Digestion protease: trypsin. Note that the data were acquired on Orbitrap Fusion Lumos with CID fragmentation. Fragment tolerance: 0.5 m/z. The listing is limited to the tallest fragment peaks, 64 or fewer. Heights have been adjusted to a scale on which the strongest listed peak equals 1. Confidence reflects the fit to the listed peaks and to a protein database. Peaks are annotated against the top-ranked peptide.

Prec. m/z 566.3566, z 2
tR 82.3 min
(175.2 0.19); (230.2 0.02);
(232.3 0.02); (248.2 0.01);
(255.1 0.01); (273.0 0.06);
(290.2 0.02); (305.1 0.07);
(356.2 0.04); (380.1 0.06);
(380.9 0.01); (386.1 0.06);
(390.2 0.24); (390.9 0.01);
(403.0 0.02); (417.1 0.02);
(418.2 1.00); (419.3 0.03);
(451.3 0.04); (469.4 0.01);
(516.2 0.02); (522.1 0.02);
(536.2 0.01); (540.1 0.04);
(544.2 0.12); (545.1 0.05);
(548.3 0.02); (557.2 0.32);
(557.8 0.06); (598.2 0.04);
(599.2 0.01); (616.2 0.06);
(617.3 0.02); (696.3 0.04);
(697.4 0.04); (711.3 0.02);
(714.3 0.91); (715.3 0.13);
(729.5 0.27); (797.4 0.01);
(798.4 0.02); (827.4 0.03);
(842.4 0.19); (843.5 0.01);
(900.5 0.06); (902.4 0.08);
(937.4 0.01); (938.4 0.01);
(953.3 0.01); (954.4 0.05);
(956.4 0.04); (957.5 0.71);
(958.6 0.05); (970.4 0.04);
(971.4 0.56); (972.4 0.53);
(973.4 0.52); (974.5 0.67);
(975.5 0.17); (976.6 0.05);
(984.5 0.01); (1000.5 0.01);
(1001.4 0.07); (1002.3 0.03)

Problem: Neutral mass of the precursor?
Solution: Using (m/z − 1.00728) × 2, the mass is 1130.699 Da.

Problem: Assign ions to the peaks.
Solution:
mz,ion
175.2,y1 +R
516.2,y4 +LID
714.3,y6 +PT
418.2,b1 +[+304.2071]-I
616.2,b3 +PT
729.5,b4 +L
842.4,b5 +I
957.5,b6 +D
273.0,y2-NH3
386.1,y3-NH3
696.3,y6-H2O
697.4,y6-NH3
598.2,b3-H2O
711.3,b4-H2O
390.2,a1
557.2,precursor-H2O(2+)
419.3,b1 iso1
599.2,b3-H2O iso1
715.3,y6 iso1
843.5,b5 iso1
958.6,b6 iso1

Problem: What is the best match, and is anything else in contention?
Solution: [+304.2071]-IPTLIDR
P(correct): 99%
Also possible: none

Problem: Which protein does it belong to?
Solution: KAT8 regulatory NSL complex subunit 3 (KANSL3, Q9P2N6), residues 222 to 228.

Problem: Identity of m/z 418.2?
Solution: What appears at m/z 418.2 is b1, namely the first residue (I), charge 1+.

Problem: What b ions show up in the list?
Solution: b1, b3, b4, b5 and b6.